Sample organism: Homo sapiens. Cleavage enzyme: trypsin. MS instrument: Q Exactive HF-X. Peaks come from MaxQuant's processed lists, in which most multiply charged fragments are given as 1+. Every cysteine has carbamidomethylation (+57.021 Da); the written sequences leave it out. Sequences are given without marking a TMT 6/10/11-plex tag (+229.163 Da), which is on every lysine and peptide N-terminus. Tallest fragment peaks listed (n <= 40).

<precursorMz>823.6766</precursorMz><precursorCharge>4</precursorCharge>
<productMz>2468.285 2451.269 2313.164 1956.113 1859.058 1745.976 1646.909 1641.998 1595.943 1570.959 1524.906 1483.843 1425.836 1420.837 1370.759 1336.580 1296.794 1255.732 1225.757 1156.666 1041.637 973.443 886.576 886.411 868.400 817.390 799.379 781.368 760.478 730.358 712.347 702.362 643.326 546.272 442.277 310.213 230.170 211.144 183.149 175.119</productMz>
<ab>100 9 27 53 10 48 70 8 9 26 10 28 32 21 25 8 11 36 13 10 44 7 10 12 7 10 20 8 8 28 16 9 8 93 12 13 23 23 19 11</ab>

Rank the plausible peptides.
GSGDPSSSSSSGNPLVYLDVDANGKPLGR
Confidence: almost certain

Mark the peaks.
546.272: b4
1646.909: y13
1956.113: y16
1745.976: y14
1041.637: y8
1255.732: y10
1483.843: y12
730.358: b6
1370.759: y11
211.144: PL internal
230.170: intact tag
799.379: b7-H2O
183.149: PL-CO internal
712.347: b6-H2O
310.213: PLV internal
442.277: y4
886.411: b8-H2O
175.119: y1
1859.058: y15
1156.666: y9
817.390: b7
702.362: a6
643.326: b5
1336.580: b13
973.443: b9-H2O

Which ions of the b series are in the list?
b4, b5, b6, b7 and b13.

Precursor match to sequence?
With a calculated m/z of 823.6769, the error comes to -0.4 ppm.

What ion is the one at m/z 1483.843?
The ion observed at m/z 1483.843 is y12. It represents the last 12 residues (LDVDANGKPLGR), charge 1+.

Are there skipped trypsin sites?
Zero missed sites.